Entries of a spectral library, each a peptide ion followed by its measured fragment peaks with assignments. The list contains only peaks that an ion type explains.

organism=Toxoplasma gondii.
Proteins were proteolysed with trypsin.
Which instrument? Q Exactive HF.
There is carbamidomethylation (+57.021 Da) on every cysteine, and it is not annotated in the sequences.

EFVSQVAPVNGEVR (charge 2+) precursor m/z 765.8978
120.081 : 6 (immonium F)
175.119 : 7 (y1)
216.098 : 12 (internal SQ)
249.125 : 23 (a2)
259.109 : 10 (b2-H2O)
274.190 : 6 (y2)
277.118 : 37 (b2)
297.156 : 8 (internal VSQ-H2O)
315.166 : 11 (internal VSQ)
358.175 : 10 (b3-H2O)
376.189 : 10 (b3)
445.210 : 6 (b4-H2O)
497.240 : 6 (internal PVNGE)
573.258 : 7 (b5-H2O)
574.295 : 6 (y5)
672.329 : 9 (b6-H2O)
690.350 : 8 (b6)
770.416 : 100 (y7)
841.453 : 96 (y8)
940.525 : 54 (y9)
1068.574 : 14 (y10)
1155.608 : 36 (y11)
Probability correct: 99%

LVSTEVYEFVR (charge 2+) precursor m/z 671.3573
120.080 : 7 (immonium F)
185.165 : 97 (a2)
201.124 : 12 (internal EV-CO)
213.160 : 25 (b2)
229.118 : 6 (internal EV)
421.260 : 9 (y3)
550.298 : 15 (y4)
713.360 : 42 (y5)
812.431 : 30 (y6)
941.470 : 22 (y7)
1042.516 : 14 (y8)
1129.552 : 100 (y9)
1228.628 : 9 (y10)
Probability correct: 99%

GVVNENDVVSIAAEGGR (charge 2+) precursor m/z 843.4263
129.102 : 22 (a2)
175.119 : 16 (y1)
201.123 : 27 (internal SI)
256.167 : 17 (b3)
489.241 : 17 (y5)
560.277 : 41 (y6)
673.366 : 15 (y7)
760.394 : 89 (y8)
859.464 : 100 (y9)
1430.686 : 25 (y14)
Probability correct: 99%

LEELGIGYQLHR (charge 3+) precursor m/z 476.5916
102.054 : 21 (immonium E)
136.075 : 56 (immonium Y)
175.118 : 48 (y1)
215.139 : 83 (a2)
243.132 : 37 (b2)
425.261 : 25 (y3)
472.252 : 19 (y8++)
553.322 : 41 (y4)
773.409 : 100 (y6)
943.502 : 32 (y8)
Probability correct: 99%

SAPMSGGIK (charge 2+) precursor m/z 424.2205
60.045 : 7 (a1)
70.066 : 71 (immonium P)
84.081 : 5 (immonium K-NH3)
86.097 : 29 (immonium L/I)
129.102 : 9 (y1-H2O)
130.086 : 7 (y1-NH3)
131.081 : 60 (a2)
141.102 : 4 (internal AP-CO)
147.113 : 12 (y1)
159.076 : 26 (b2)
169.097 : 4 (internal AP)
201.105 : 18 (internal PM-CO)
202.083 : 2 (internal SGG)
229.100 : 9 (internal PM)
238.120 : 2 (b3-H2O)
256.129 : 5 (b3)
260.194 : 2 (y2)
315.167 : 3 (internal SGGI)
316.132 : 3 (internal PMS)
317.219 : 2 (y3)
336.179 : 6 (y7-H2O++)
345.185 : 100 (y7++)
374.241 : 5 (y4)
430.173 : 4 (internal PMSGG)
461.271 : 44 (y5)
543.261 : 5 (internal PMSGGI)
574.307 : 2 (y6-H2O)
592.312 : 39 (y6)
671.349 : 3 (y7-H2O)
689.364 : 28 (y7)
Probability correct: 99%

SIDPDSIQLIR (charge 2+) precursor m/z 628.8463
173.128 : 100 (a2)
175.118 : 7 (y1)
185.092 : 9 (internal DP-CO)
201.124 : 30 (b2)
213.086 : 14 (internal DP)
288.203 : 8 (y2)
316.150 : 12 (b3)
471.275 : 28 (y8++)
529.345 : 22 (y4)
642.425 : 12 (y5)
729.458 : 37 (y6)
844.485 : 21 (y7)
941.541 : 89 (y8)
1056.570 : 35 (y9)
Probability correct: 99%